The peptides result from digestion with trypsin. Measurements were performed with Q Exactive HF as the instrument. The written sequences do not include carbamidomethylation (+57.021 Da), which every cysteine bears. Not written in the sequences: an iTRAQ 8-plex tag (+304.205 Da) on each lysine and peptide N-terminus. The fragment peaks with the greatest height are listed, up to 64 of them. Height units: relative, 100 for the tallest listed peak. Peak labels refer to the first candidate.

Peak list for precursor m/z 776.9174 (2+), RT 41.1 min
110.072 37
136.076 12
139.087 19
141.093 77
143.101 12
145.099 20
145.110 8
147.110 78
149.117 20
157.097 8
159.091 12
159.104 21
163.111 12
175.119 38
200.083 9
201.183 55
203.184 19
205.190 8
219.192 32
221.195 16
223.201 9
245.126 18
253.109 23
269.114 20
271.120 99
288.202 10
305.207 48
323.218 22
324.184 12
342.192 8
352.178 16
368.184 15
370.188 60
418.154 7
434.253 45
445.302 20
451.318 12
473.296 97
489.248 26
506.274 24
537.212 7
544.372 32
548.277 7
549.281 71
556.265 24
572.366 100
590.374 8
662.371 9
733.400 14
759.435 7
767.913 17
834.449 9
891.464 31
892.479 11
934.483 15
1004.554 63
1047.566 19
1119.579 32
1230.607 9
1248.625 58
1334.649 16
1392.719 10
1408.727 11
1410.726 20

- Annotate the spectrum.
  175.119: y1 +R, 506.274: y4 +PFS, 733.400: y7 +GGL, 834.449: y8 +T, 891.464: y9 +G, 1004.554: y10 +L, 1119.579: y11 +D, 434.253: b1 +E, 549.281: b2 +D, 662.371: b3 +L, 934.483: b7, 1047.566: b8 +L, 245.126: y2-17, 489.248: y4-17, 767.913: prec-18^2

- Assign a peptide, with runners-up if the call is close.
  EDLGTGGLPFSR
Conf.: 99%